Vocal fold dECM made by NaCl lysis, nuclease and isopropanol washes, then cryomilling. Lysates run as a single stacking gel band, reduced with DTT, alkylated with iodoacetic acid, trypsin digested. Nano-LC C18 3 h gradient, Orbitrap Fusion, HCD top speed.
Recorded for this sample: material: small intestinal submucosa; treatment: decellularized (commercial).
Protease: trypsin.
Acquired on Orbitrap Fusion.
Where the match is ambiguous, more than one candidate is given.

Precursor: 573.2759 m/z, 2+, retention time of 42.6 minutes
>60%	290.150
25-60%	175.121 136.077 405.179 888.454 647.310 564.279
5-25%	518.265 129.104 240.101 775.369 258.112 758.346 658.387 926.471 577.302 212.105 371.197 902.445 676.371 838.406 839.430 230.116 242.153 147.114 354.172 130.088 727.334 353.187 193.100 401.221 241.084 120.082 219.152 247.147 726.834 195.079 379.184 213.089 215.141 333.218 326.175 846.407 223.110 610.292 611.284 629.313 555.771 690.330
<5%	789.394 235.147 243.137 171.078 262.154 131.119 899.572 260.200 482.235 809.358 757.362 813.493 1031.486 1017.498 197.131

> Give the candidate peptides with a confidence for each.
QELQELN[+0.9840]DR
Probability correct: 0.99

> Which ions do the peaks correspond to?
- 290.15: y2
- 175.12: y1
- 405.18: y3
- 888.45: y7
- 647.31: y5
- 564.28: prec-18^2
- 518.27: y4
- 240.10: b2-18
- 775.37: y6
- 258.11: b2
- 758.35: y6-17
- 371.20: b3
- 838.41: b7-18
- 230.12: a2
- 242.15: internal-LQ
- 354.17: b3-17
- 353.19: b3-18
- 241.08: b2-17
- 379.18: y6-18^2
- 215.14: internal-EL-28
- 610.29: b5-18
- 243.14: internal-EL
- 482.24: b4-17
- 757.36: y6-18
- 1017.50: y8

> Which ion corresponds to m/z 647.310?
That peak, m/z 647.310, is y5: the last 5 residues (ELNDR), charge 1+.

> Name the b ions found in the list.
b2 and b3.

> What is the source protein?
Peripherin (PRPH, A0A8D0V205), residues 98 to 106 (shared; other genes: 2).